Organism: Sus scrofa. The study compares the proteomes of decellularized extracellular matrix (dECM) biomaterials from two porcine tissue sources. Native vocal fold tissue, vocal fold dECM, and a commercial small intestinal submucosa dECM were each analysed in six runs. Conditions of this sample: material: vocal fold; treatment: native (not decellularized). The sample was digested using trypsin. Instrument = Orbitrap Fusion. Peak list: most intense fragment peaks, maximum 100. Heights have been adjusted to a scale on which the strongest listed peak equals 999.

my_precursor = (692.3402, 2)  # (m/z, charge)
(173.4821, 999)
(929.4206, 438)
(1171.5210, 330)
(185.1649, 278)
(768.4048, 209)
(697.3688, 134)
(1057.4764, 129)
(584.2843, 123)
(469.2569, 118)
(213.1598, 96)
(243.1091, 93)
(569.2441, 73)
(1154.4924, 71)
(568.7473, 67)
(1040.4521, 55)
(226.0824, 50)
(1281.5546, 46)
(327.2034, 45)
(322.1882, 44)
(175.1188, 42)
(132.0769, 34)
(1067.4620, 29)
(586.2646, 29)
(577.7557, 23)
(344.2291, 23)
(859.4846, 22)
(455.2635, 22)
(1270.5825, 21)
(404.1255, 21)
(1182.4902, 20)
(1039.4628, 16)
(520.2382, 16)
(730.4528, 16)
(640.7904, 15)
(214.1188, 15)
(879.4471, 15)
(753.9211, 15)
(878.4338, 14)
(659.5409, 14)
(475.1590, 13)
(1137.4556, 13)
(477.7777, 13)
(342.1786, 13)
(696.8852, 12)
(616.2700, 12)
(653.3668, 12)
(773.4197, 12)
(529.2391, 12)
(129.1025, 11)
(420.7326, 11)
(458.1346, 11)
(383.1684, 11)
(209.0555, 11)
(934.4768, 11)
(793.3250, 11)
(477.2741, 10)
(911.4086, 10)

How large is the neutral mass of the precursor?
1382.666 Da [(m/z − 1.00728) × 2].

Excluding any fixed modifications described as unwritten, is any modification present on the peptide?
Yes. Mods: carboxymethylation on C5.

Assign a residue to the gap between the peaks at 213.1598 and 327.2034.
The match is asparagine (N): gap 114.0436, residue mass 114.0429.

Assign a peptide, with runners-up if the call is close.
{"LVNQC(+58.01)ALDFFR": "high"}

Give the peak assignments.
929.42 -> y7, 1171.52 -> y9, 185.16 -> a2, 768.40 -> y6, 697.37 -> y5, 1057.48 -> y8, 584.28 -> y4, 469.26 -> y3, 213.16 -> b2, 243.11 -> internal NQ, 1154.49 -> y9-NH3, 1040.45 -> y8-NH3, 327.20 -> b3, 322.19 -> y2, 175.12 -> y1, 586.26 -> y9^2, 577.76 -> y9-NH3^2, 455.26 -> b4, 1270.58 -> y10, 404.13 -> internal NQC(+58.01), 1039.46 -> y8-H2O, 520.24 -> y8-H2O^2, 214.12 -> internal VN, 475.16 -> internal NQC(+58.01)A, 342.18 -> internal VNQ, 529.24 -> y8^2, 911.41 -> y7-H2O

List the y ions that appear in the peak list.
y1, y2, y3, y4, y5, y6, y7, y8, y9 and y10.

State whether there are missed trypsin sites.
Zero missed sites.

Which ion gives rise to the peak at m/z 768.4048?
m/z 768.4048 is due to y6, that is, the last 6 residues (ALDFFR), charge 1+.

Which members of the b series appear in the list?
b2, b3 and b4.